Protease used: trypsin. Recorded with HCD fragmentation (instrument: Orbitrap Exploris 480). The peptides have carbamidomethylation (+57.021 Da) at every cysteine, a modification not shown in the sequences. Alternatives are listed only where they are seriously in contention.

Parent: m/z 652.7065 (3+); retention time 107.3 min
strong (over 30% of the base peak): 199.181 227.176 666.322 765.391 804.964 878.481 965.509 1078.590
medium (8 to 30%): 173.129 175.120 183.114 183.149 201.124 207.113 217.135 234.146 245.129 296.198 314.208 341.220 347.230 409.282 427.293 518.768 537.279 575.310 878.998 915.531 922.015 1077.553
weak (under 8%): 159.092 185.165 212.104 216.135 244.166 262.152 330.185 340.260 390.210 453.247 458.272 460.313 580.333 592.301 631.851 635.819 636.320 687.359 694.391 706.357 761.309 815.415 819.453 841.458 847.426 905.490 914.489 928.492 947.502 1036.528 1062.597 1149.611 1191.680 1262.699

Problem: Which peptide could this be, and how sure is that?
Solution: ISFPTRPELPNMLLISK (confidence 99%)

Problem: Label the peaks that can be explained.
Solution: y2 234.15, y3 347.23, y4 460.31, y8 915.53, y8²⁺ 458.27, y14²⁺ 804.96, y16²⁺ 922.02, b2 201.12, b8 928.49, y2-H2O 216.14, b2-H2O 183.11, b3-H2O 330.19, a2 173.13, internal LIS-H2O 296.20, internal LIS 314.21, internal LLI 340.26, internal LLIS 427.29, internal PTRPEL 694.39

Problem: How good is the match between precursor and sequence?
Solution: The calculated m/z comes out at 652.7044, for an error of +3.2 ppm.

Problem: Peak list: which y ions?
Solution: y2, y3, y4, y8, y14 and y16.